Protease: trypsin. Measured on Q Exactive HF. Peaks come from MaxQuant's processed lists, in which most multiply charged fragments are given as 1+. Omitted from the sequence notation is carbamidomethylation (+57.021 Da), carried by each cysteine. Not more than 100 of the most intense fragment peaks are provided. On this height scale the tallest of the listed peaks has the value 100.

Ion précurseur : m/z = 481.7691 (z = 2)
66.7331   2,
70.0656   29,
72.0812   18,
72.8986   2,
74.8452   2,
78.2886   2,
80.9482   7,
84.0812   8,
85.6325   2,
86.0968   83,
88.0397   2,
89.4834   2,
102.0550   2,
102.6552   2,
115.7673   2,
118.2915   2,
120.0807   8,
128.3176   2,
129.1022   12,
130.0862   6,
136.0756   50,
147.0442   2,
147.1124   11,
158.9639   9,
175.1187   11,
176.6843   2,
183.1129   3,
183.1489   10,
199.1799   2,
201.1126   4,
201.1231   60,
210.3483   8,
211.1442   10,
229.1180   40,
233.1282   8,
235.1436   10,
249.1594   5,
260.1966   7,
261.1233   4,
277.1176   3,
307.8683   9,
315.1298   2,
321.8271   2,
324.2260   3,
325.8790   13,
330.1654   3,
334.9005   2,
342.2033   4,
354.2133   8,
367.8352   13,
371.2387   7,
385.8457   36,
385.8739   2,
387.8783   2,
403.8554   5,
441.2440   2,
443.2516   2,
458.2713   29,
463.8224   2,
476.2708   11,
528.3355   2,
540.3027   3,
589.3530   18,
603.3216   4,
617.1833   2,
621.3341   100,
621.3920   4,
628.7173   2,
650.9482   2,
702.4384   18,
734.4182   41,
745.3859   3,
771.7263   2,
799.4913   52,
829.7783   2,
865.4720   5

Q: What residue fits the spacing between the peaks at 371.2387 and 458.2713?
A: The gap amounts to 87.0326; the matching residue is serine (S) at residue mass 87.0320.

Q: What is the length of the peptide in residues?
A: Its length is 8 residues.

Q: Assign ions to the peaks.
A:
175.1187 → y1
371.2387 → y3
458.2713 → y4
621.3341 → y5
734.4182 → y6
229.1180 → b2
342.2033 → b3
354.2133 → y3-NH3
441.2440 → y4-NH3
603.3216 → y5-H2O
88.0397 → a1
201.1231 → a2
70.0656 → imm. P
72.0812 → imm. V
86.0968 → imm. L/I
136.0756 → imm. Y

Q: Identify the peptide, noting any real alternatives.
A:
  DLIYSPVR	99%

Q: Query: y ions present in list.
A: y1, y3, y4, y5 and y6.

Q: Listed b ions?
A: b2 and b3.

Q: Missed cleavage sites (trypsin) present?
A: No missed sites.

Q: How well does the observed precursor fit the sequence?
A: Computed m/z 481.7689, giving +0.4 ppm error.